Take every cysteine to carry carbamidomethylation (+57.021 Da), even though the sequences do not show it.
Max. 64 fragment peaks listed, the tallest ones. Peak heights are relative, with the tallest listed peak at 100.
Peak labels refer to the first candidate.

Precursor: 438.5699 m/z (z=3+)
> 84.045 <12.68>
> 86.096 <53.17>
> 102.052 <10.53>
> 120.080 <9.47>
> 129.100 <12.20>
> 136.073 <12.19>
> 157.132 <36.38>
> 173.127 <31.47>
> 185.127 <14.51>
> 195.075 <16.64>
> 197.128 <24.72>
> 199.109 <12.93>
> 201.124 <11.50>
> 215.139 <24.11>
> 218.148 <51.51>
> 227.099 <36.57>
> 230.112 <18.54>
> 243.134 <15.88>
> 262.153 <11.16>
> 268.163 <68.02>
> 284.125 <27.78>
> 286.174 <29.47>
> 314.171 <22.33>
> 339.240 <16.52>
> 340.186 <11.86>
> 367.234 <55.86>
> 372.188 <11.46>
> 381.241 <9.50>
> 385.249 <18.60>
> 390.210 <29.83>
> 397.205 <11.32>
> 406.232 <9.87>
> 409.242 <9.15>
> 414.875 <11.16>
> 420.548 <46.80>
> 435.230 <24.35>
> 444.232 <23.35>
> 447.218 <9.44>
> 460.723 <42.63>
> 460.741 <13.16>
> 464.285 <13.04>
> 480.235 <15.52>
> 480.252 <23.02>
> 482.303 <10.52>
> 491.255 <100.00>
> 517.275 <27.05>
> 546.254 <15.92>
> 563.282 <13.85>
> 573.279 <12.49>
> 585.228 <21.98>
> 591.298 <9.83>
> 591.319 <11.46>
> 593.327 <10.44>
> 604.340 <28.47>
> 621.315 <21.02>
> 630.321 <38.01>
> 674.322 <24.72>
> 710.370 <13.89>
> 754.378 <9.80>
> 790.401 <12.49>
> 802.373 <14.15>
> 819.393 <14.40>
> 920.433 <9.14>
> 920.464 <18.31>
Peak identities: y2 (262.153), y3 (390.210), y4 (491.255), y5 (604.340), y7 (790.401), y8^2+ (444.232), b2 (243.134), b3 (314.171), b7 (710.370), y8-18^2+ (435.230), b4-18 (409.242), a2 (215.139), a3 (286.174), internal LPG (268.163), internal PGE (284.125), internal LPGE (397.205), immonium E-18 (84.045), immonium L/I (86.096)
Proposed peptides:
1. ELALPGELTQSR (almost certain)
PTMs: none | Elemental formula: C56H96N16O20 | Calculated monoisotopic mass: 1312.6987 Da | Share of listed intensity explained: 37% | Bonds covered: 8 of 11 | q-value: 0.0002 | From protein: Vacuolar protein sorting-associated protein 26A (VPS26A, O75436) | Residues: 94-105 | Organism: Homo sapiens | Measured neutral mass: 1312.688 Da | Order taken from the database: E1-L2, G6-E7, S11-R12

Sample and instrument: Source organism: Homo sapiens. Enzyme: trypsin. Run on TripleTOF 5600.